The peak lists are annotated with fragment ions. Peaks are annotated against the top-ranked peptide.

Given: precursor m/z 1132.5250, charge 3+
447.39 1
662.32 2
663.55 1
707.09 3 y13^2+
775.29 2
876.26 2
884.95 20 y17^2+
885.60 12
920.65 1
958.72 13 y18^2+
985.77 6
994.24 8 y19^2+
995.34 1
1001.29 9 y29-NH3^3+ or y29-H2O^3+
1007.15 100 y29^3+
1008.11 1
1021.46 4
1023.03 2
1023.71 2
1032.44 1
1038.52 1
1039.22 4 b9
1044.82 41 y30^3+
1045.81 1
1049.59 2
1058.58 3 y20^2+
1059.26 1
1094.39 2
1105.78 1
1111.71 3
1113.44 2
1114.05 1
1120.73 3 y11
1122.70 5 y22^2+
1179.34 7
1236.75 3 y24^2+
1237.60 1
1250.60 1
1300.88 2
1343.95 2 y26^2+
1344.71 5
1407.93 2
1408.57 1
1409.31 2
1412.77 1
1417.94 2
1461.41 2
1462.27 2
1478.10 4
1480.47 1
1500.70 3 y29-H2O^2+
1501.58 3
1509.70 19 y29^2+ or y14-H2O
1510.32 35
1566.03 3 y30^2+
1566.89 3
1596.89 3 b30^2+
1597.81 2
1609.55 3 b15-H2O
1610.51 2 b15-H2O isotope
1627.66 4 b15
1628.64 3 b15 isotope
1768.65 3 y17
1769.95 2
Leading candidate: YTLPSM[+15.9949]SQDIGAEAFPSGDYEVTGTVTDKDGK
Posterior probability: 99%
Mass error: +3.9 ppm; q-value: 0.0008; Observed mass: 3394.553 Da; Order taken from the database: Y1-T2, P4-M6, S7-Q8, G11-A12, P16-D19, Y20-E21, V22-D30, G31-K32

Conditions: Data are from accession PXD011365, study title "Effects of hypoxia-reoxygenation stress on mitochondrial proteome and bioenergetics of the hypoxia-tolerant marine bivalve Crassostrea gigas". Species sampled: Magallana gigas. Sample details: material: gill mitochondria. Enzyme: trypsin. The spectra were recorded with CID fragmentation. The fragment scans are low resolution (about ±0.5 m/z).